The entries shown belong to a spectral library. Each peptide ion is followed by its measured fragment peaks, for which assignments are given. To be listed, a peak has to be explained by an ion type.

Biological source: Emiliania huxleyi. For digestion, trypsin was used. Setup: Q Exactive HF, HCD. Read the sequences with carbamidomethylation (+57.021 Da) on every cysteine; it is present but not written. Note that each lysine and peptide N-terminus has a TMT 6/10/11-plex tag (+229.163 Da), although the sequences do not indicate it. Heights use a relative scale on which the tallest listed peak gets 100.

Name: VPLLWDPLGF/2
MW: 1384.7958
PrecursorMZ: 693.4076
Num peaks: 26
120.081 19 Imm-F
159.092 28 Imm-W
166.087 18 y1
171.113 3 int LG
183.150 100 int PL-CO
185.092 8 int DP-CO
211.144 43 int PL
213.087 6 int DP
223.108 9 y2
230.171 56 tag ion
268.166 19 int PLG
300.171 3 int LW
301.244 30 a1
302.114 7 int WD
324.229 5 int PLL
326.171 7 int DPL
329.239 56 b1
415.197 3 int LWD
426.291 5 b2
433.245 10 y4
511.381 7 a3
539.376 36 b3
624.465 7 a4
625.336 5 int PLLWD
652.460 40 b4
953.567 15 b6
Confidence: firm

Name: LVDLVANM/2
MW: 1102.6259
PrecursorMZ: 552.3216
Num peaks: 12
104.053 7 Imm-M
150.059 11 y1
230.170 43 tag ion
247.075 12 y2-NH3
264.102 6 y2
315.260 10 a1
343.255 18 b1
442.323 11 b2
557.350 100 b3
642.440 4 a4
670.434 52 b4
769.503 8 b5
Confidence: firm